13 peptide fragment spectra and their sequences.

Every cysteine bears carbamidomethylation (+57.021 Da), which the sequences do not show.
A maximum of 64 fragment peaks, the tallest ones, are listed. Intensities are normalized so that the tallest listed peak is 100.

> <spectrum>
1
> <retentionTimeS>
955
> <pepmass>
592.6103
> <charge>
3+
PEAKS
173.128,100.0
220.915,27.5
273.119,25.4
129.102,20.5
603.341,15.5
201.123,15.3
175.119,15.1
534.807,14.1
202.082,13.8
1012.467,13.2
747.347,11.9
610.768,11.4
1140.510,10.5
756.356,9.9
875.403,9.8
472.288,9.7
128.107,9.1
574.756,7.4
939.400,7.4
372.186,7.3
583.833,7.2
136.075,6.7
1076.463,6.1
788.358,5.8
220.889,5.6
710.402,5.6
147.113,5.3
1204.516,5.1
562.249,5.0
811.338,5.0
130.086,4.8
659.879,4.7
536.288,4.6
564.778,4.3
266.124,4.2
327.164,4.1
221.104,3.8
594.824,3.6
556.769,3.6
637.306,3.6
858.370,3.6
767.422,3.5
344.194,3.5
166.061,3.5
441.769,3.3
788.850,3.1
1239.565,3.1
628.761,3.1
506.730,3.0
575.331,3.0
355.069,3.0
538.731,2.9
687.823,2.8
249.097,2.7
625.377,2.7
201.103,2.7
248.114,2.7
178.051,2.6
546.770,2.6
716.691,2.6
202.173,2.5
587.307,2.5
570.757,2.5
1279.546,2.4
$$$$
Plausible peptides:
1. TVSNAVQHQCDTIM[Oxidation]R (0.99)
Modifications: oxidation on M14; Explained intensity: 49%
Peak annotations: a2 = 173.128, y1 = 175.119, b2 = 201.123, internal SNA = 273.119, internal VSNA = 372.186, y4-CH4SO = 472.288, y4 = 536.288, y8^2 = 538.731, y11^2 = 687.823, y6-CH4SO = 747.347, y13-CH4SO^2 = 756.356, y13^2 = 788.358, y6 = 811.338, y7-CH4SO = 875.403, y7 = 939.400, y8-CH4SO = 1012.467, y8 = 1076.463, y9 = 1204.516

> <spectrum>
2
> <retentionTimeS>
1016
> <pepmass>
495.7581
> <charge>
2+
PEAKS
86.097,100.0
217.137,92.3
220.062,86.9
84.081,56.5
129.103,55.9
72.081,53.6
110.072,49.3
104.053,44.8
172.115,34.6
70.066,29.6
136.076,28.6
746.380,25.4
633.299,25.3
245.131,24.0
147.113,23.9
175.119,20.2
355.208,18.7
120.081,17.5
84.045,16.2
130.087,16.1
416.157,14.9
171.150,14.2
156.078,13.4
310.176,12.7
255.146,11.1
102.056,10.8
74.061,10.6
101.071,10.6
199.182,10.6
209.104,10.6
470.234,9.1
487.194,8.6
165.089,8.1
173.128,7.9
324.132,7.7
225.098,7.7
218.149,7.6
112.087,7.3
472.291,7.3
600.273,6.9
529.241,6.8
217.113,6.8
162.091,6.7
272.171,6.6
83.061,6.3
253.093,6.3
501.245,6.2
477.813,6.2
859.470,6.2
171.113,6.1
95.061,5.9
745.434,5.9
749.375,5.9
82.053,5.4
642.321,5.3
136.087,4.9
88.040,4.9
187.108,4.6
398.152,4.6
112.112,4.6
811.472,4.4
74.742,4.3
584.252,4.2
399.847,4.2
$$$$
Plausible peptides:
1. MLIYDHAK (0.99)
Modifications: none; Explained intensity: 57%
Peak annotations: immonium K-NH3 = 84.081, immonium L/I = 86.097, immonium D = 88.040, immonium M = 104.053, immonium H = 110.072, y1-H2O = 129.103, y1-NH3 = 130.087, immonium Y = 136.076, y1 = 147.113, internal HA = 209.104, a2 = 217.137, y2 = 218.149, internal DH-CO = 225.098, b2 = 245.131, internal DH = 253.093, internal DHA = 324.132, y3 = 355.208, internal YDH = 416.157, y4 = 470.234, internal YDHA = 487.194, internal IYDH = 529.241, y5 = 633.299, y6 = 746.380, y7 = 859.470

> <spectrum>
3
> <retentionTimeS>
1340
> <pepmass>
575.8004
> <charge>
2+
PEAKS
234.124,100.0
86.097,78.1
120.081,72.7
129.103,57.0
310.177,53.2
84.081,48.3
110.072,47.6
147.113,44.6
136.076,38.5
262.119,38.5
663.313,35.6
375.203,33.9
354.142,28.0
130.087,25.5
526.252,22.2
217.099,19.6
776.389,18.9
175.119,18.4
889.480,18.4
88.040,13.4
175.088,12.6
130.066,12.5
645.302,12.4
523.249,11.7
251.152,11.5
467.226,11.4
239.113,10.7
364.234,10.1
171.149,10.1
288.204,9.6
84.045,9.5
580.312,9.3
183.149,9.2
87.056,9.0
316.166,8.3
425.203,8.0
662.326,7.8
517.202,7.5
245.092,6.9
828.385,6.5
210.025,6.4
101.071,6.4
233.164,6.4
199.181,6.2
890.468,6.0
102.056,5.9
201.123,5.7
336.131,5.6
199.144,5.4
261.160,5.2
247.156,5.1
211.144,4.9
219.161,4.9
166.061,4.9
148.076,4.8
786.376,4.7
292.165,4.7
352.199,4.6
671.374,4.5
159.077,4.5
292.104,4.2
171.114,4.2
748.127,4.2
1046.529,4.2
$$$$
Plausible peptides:
1. NFLIHTDYK (0.99)
Modifications: none; Explained intensity: 79%
Peak annotations: immonium K-NH3 = 84.081, immonium L/I = 86.097, a1 = 87.056, immonium D = 88.040, immonium H = 110.072, immonium F = 120.081, y1-H2O = 129.103, y1-NH3 = 130.087, immonium Y = 136.076, y1 = 147.113, internal FL-CO = 233.164, a2 = 234.124, internal HT = 239.113, b2-NH3 = 245.092, internal IH = 251.152, internal FL = 261.160, b2 = 262.119, y2-H2O = 292.165, y2 = 310.177, internal HTD-H2O = 336.131, internal IHT = 352.199, internal HTD = 354.142, internal LIH = 364.234, b3 = 375.203, y3 = 425.203, internal IHTD = 467.226, internal HTDY = 517.202, y4 = 526.252, y5-H2O = 645.302, y5 = 663.313, y6 = 776.389, y7 = 889.480

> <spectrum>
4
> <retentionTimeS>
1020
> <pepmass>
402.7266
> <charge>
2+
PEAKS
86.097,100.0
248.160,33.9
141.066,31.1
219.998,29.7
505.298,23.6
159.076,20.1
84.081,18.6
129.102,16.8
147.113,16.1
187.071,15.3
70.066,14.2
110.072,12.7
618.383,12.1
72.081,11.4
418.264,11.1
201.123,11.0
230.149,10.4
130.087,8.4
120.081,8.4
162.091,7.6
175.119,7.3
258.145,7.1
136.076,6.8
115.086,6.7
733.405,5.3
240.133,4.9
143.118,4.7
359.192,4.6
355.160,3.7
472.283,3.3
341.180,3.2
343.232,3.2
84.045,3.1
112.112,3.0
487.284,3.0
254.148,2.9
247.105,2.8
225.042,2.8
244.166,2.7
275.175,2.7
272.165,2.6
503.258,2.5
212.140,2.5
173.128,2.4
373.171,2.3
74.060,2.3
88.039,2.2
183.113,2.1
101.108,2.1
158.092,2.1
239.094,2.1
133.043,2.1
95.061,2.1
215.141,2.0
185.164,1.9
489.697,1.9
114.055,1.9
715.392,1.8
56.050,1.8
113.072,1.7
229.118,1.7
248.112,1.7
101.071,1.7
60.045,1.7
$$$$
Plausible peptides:
1. ADLSGITK (0.99)
Modifications: none; Explained intensity: 63%
Peak annotations: immonium S = 60.045, immonium T = 74.060, immonium K-NH3 = 84.081, immonium L/I = 86.097, immonium D = 88.039, immonium K = 101.108, y1-H2O = 129.102, y1-NH3 = 130.087, y1 = 147.113, a2 = 159.076, b2 = 187.071, y4-NH3^2 = 201.123, internal IT = 215.141, internal DL = 229.118, y2-H2O = 230.149, internal LSG-H2O = 240.133, y2 = 248.160, internal LSG = 258.145, y3-H2O = 343.232, internal SGIT = 359.192, internal DLSG = 373.171, y4 = 418.264, y5-H2O = 487.284, y5 = 505.298, y6 = 618.383, y7-H2O = 715.392, y7 = 733.405

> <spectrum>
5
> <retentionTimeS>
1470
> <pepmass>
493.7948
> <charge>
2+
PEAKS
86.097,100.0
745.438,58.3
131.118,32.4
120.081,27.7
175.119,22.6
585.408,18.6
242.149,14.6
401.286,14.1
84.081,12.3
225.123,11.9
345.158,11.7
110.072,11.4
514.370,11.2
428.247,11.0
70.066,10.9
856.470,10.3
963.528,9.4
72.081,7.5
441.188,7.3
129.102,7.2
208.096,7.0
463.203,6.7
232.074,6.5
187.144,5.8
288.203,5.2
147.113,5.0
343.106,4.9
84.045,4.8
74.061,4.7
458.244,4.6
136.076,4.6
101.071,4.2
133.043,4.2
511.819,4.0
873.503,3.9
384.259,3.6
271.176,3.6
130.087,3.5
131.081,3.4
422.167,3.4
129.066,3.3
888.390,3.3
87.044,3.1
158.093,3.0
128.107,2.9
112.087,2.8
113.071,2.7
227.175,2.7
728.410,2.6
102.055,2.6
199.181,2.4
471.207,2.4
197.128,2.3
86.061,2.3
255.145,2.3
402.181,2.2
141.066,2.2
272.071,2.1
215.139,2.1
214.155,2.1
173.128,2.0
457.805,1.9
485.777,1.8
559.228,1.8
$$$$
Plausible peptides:
1. LQCAILIR (0.99)
Modifications: only the fixed ones; Explained intensity: 59%
Peak annotations: immonium Q-NH3 = 84.045, immonium L/I = 86.097, immonium Q = 101.071, immonium R-NH3 = 112.087, immonium C(cam) = 133.043, y1-NH3 = 158.093, y1 = 175.119, internal IL-CO = 199.181, a2 = 214.155, b2-NH3 = 225.123, internal IL = 227.175, internal CA = 232.074, b2 = 242.149, y2-NH3 = 271.176, y2 = 288.203, internal CAI = 345.158, y3-NH3 = 384.259, y3 = 401.286, b3 = 402.181, internal CAIL = 458.244, y4 = 514.370, y5 = 585.408, y6-NH3 = 728.410, y6 = 745.438, y7-NH3 = 856.470, y7 = 873.503

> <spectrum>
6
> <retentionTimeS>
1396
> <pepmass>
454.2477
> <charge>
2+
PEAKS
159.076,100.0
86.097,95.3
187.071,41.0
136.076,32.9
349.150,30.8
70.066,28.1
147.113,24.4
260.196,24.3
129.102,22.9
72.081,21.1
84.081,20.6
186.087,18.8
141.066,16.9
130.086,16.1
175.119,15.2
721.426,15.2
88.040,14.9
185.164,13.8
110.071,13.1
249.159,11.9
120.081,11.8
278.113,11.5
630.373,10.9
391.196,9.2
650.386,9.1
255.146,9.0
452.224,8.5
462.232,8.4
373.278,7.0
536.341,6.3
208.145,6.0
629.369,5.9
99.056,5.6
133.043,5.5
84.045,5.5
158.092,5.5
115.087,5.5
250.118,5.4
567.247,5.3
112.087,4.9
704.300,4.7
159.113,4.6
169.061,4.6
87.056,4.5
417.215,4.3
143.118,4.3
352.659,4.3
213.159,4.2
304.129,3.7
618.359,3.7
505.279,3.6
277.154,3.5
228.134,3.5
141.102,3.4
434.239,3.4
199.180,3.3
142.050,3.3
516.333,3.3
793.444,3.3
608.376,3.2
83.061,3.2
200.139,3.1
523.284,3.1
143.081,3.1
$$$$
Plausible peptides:
1. DAANYILK (0.99)
Modifications: none; Explained intensity: 68%
Peak annotations: immonium K-NH3 = 84.081, immonium L/I = 86.097, immonium N = 87.056, a1 = 88.040, internal AA-CO = 115.087, y1-H2O = 129.102, y1-NH3 = 130.086, immonium Y = 136.076, internal AA = 143.081, y1 = 147.113, internal AN-CO = 158.092, a2 = 159.076, b2-H2O = 169.061, internal AN = 186.087, b2 = 187.071, internal YI-CO = 249.159, internal NY-CO = 250.118, y2 = 260.196, internal YI = 277.154, internal NY = 278.113, internal ANY = 349.150, y3 = 373.278, internal NYI = 391.196, internal ANYI = 462.232, y4 = 536.341, y5 = 650.386, y6 = 721.426

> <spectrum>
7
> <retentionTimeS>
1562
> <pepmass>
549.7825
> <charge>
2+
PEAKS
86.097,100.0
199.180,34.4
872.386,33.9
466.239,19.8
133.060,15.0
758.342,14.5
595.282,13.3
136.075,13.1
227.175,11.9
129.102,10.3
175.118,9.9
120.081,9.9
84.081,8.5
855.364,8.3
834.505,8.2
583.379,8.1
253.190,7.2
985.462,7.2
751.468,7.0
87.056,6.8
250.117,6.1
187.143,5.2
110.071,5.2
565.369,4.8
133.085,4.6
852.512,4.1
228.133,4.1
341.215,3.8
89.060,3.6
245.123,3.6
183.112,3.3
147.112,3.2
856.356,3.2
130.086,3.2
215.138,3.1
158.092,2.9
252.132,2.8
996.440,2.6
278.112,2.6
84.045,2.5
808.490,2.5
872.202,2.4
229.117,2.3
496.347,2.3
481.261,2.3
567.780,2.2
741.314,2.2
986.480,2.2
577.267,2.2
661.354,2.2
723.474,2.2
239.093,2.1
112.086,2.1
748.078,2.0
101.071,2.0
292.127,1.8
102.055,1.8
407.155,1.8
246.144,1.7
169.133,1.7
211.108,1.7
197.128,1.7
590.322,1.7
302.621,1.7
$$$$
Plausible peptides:
1. LLNYEGFSR (0.99)
Modifications: none; Explained intensity: 68%
Peak annotations: immonium E-H2O = 84.045, immonium L/I = 86.097, immonium N = 87.056, immonium E = 102.055, immonium R-NH3 = 112.086, immonium F = 120.081, immonium Y = 136.075, y1-NH3 = 158.092, y1 = 175.118, a2 = 199.180, b2 = 227.175, internal LN = 228.133, y2-NH3 = 245.123, internal NY-CO = 250.117, internal NY = 278.112, internal GFS = 292.127, b3 = 341.215, internal NYE = 407.155, y4 = 466.239, y5-H2O = 577.267, y5 = 595.282, y6-NH3 = 741.314, y6 = 758.342, y7-NH3 = 855.364, y7 = 872.386, y8 = 985.462

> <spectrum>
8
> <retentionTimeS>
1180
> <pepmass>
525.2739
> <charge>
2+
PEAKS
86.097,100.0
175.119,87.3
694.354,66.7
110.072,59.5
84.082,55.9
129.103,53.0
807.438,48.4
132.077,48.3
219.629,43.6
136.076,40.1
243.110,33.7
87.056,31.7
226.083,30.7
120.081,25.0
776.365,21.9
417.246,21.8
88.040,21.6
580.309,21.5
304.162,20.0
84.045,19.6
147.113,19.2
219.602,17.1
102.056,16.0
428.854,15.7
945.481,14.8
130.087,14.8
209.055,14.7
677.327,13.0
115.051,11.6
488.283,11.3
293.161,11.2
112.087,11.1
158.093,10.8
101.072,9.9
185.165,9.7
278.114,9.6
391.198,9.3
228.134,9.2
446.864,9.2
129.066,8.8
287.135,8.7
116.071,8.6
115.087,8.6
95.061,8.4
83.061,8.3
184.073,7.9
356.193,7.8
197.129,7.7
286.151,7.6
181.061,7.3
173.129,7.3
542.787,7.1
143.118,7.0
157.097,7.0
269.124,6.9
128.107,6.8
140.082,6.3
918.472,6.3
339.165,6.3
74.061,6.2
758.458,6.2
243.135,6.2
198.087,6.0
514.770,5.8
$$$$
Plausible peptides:
1. NQINYIER (0.99)
Modifications: none; Explained intensity: 51%
Peak annotations: immonium E-H2O = 84.045, immonium L/I = 86.097, a1 = 87.056, immonium Q = 101.072, immonium E = 102.056, immonium R-NH3 = 112.087, immonium Y = 136.076, y1-NH3 = 158.093, y1 = 175.119, b2-NH3 = 226.083, internal IN = 228.134, b2 = 243.110, internal IE = 243.135, internal NY = 278.114, y2-H2O = 286.151, y2-NH3 = 287.135, y2 = 304.162, b3-NH3 = 339.165, b3 = 356.193, internal INY = 391.198, y3 = 417.246, y4 = 580.309, y5-NH3 = 677.327, y5 = 694.354, y6 = 807.438, y7-NH3 = 918.472

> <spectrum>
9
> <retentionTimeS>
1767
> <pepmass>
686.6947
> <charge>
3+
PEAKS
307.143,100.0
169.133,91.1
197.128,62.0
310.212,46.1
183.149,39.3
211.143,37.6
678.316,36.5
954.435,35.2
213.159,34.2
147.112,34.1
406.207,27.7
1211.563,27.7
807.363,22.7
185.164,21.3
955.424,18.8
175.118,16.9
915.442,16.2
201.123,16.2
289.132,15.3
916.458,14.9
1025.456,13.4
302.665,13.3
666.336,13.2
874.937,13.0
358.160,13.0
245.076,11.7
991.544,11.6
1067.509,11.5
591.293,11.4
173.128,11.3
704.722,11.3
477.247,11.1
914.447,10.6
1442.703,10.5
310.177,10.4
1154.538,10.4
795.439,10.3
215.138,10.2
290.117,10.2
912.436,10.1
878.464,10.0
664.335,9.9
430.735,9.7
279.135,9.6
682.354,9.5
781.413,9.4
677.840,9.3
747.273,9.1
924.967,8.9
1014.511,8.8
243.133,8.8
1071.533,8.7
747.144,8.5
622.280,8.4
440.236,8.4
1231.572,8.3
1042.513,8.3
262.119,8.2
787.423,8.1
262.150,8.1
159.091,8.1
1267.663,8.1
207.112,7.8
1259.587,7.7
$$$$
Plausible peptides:
1. LPVLVTSHGSIFESNAVCK (0.99)
Modifications: only the fixed ones; Explained intensity: 64%
Peak annotations: y1 = 147.112, internal PV-CO = 169.133, internal VT-CO = 173.128, a2 = 183.149, internal VL-CO = 185.164, internal PV = 197.128, internal VT = 201.123, b2 = 211.143, internal VL = 213.159, y2-H2O = 289.132, y2-NH3 = 290.117, y2 = 307.143, b3 = 310.212, y3 = 406.207, y4 = 477.247, y5 = 591.293, y6 = 678.316, y7 = 807.363, y16^2 = 874.937, y8 = 954.435, b10 = 991.544, y9 = 1067.509, y10 = 1154.538, y11 = 1211.563

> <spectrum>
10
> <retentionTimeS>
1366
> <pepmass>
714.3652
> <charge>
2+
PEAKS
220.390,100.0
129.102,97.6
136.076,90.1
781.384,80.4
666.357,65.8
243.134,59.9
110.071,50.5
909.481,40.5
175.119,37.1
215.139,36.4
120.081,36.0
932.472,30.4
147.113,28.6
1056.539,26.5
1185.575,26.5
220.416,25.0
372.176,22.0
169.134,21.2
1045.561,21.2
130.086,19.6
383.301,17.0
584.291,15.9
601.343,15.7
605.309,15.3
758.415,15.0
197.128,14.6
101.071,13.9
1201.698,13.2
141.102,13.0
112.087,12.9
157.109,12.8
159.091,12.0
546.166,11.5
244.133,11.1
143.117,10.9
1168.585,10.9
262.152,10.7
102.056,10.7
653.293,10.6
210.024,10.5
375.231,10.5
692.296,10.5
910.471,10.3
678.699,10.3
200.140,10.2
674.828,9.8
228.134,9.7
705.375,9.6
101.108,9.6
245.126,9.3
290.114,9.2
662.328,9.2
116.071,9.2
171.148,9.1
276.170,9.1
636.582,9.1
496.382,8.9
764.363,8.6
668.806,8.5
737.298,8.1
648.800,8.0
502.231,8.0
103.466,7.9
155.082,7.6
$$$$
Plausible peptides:
1. IEEFKDGYALSR (0.99)
Modifications: none; Explained intensity: 45%
Peak annotations: immonium K = 101.108, immonium E = 102.056, immonium R-NH3 = 112.087, immonium F = 120.081, immonium Y = 136.076, y1-H2O = 157.109, y1 = 175.119, a2 = 215.139, b2 = 243.134, y2-NH3 = 245.126, y2 = 262.152, internal FK = 276.170, b3 = 372.176, y3 = 375.231, y10-H2O^2 = 584.291, y6 = 666.357, y7-NH3 = 764.363, y7 = 781.384, y8 = 909.481, y9 = 1056.539, y10 = 1185.575

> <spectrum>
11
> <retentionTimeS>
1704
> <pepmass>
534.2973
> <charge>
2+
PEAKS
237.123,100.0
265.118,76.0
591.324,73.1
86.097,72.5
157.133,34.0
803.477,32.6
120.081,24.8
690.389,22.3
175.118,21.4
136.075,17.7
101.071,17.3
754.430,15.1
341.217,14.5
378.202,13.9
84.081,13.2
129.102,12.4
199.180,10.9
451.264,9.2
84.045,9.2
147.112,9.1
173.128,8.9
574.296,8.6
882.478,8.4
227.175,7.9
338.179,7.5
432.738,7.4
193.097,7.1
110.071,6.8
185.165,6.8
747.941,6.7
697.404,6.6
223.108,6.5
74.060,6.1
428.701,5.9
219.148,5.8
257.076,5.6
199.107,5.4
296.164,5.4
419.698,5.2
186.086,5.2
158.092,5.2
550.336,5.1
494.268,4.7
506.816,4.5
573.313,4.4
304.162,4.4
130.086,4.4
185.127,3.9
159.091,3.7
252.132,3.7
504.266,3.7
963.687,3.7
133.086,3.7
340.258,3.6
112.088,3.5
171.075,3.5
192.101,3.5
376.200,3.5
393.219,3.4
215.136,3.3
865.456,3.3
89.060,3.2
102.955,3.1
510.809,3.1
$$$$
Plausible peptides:
1. TYLVPTAFR (0.99)
Modifications: none; Explained intensity: 61%
Peak annotations: a1 = 74.060, immonium L/I = 86.097, immonium R-NH3 = 112.088, immonium F = 120.081, immonium Y = 136.075, y1-NH3 = 158.092, y1 = 175.118, internal PT = 199.107, a2 = 237.123, b2 = 265.118, y5^2 = 296.164, y3-NH3 = 376.200, b3 = 378.202, y3 = 393.219, y4 = 494.268, y5-H2O = 573.313, y5-NH3 = 574.296, y5 = 591.324, y6 = 690.389, y7 = 803.477

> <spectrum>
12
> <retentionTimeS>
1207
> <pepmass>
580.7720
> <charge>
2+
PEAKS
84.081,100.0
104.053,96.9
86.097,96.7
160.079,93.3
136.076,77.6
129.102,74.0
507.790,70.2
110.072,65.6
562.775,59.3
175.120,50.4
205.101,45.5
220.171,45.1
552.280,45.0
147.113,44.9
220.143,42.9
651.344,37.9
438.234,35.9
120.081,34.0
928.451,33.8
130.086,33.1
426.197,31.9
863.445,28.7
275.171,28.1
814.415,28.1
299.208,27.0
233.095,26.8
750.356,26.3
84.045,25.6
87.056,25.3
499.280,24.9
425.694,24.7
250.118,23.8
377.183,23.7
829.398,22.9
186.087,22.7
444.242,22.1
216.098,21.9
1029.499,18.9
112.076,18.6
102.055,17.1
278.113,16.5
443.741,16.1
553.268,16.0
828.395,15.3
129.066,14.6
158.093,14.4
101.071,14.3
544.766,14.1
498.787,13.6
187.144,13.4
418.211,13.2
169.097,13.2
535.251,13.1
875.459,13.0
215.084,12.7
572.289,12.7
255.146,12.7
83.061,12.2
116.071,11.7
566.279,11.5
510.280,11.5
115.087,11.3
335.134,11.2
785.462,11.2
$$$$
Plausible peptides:
1. MTNYVNYGAK (0.99)
Modifications: none; Explained intensity: 41%
Peak annotations: immonium K-NH3 = 84.081, immonium N = 87.056, immonium M = 104.053, y1-H2O = 129.102, y1-NH3 = 130.086, immonium Y = 136.076, y1 = 147.113, a2 = 205.101, b2-H2O = 215.084, b2 = 233.095, y3 = 275.171, internal NYG = 335.134, internal NYV = 377.183, y4 = 438.234, y5-NH3 = 535.251, y5 = 552.280, y6 = 651.344, y7 = 814.415, y8 = 928.451, y9 = 1029.499

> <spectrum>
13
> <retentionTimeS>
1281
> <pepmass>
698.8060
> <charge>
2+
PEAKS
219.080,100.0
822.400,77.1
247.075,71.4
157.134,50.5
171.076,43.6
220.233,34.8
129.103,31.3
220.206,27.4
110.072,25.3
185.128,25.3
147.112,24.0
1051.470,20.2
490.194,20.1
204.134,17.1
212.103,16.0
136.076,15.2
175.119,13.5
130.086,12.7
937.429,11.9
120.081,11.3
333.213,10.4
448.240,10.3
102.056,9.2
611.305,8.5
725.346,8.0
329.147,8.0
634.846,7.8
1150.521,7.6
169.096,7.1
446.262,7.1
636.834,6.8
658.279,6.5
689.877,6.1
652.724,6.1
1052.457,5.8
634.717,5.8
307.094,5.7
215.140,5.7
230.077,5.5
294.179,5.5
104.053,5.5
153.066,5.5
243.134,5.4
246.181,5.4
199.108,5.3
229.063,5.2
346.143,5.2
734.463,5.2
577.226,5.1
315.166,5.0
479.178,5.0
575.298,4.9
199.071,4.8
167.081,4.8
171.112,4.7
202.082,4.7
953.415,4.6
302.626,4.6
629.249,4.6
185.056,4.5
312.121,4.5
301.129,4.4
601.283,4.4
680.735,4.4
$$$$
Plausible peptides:
1. DMVNDPNYDSVK (0.99)
Modifications: none; Explained intensity: 53%
Peak annotations: immonium M = 104.053, y1-H2O = 129.103, y1-NH3 = 130.086, immonium Y = 136.076, y1 = 147.112, internal ND-CO = 202.082, internal PN = 212.103, a2 = 219.080, b2-H2O = 229.063, internal ND = 230.077, y2 = 246.181, b2 = 247.075, internal VND = 329.147, y3 = 333.213, b3 = 346.143, y4 = 448.240, internal DPNY = 490.194, internal PNYDS = 577.226, y5 = 611.305, y6 = 725.346, y7 = 822.400, y8 = 937.429, y9 = 1051.470

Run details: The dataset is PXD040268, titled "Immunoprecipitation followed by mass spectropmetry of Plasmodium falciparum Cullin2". Biological source: Plasmodium falciparum 3D7. Sample details: material: asexual blood-stage parasites (saponin-isolated); genotype: PfCullin-2-cDDHA knock-in (HA-tagged); treatment: bait PfCullin-2-HA; extract: anti-HA immunoprecipitate. Proteins were subjected to digestion with trypsin. Mass spectrometer Q Exactive HF, fragmentation HCD.